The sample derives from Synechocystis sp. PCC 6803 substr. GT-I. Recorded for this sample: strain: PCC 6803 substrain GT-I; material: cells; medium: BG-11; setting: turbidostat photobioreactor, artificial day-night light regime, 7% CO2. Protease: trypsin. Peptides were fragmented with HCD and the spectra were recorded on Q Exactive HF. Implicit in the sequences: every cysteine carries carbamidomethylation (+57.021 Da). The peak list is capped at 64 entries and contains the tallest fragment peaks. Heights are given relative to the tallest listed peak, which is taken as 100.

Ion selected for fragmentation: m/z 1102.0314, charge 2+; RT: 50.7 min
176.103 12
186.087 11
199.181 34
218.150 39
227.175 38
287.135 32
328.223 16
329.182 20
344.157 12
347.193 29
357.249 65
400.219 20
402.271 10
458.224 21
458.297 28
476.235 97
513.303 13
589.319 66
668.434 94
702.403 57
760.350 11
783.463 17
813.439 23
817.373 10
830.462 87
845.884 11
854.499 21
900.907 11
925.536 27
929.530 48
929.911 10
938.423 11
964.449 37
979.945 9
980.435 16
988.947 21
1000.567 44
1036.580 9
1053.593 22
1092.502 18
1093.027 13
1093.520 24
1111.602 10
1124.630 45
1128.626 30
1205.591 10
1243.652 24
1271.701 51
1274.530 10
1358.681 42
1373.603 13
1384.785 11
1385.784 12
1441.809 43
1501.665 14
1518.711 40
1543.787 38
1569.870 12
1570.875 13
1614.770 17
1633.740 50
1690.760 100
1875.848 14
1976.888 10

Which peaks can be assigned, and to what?
186.087 (internal-GQ), 199.181 (a2), 218.150 (y2), 227.175 (b2), 287.135 (internal-TGQ), 328.223 (b3), 329.182 (y3-H2O), 344.157 (internal-TGQG), 347.193 (y3), 400.219 (internal-LTGQ), 458.224 (y4-H2O), 476.235 (y4), 513.303 (b5), 589.319 (y5), 702.403 (y6), 813.439 (y7-NH3), 817.373 (y14²⁺), 830.462 (y7), 845.884 (y15²⁺), 900.907 (y16-H2O²⁺), 929.530 (y8), 929.911 (y17-NH3²⁺), 938.423 (y17²⁺), 979.945 (y18-H2O²⁺), 980.435 (y18-NH3²⁺), 988.947 (y18²⁺), 1000.567 (y9), 1093.027 (precursor-H2O²⁺), 1093.520 (precursor-NH3²⁺), 1111.602 (y10-NH3), 1128.626 (y10), 1243.652 (y11), 1274.530 (b12), 1358.681 (y12), 1373.603 (b13), 1501.665 (b14), 1518.711 (y13), 1633.740 (y14), 1690.760 (y15), 1875.848 (y17), 1976.888 (y18)

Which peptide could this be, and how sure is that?
ILTGQGN[Deamidated]CDDQAVQLIEEAK
Match confidence: 99%
Lower-ranked matches: none found

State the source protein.
Sll1771 protein (sll1771, P73626), residues 213 to 232.

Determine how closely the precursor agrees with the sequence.
With a calculated m/z of 1102.0310, the error comes to +0.4 ppm.

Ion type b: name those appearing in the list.
b2, b3, b5, b12, b13 and b14.

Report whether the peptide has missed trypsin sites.
None.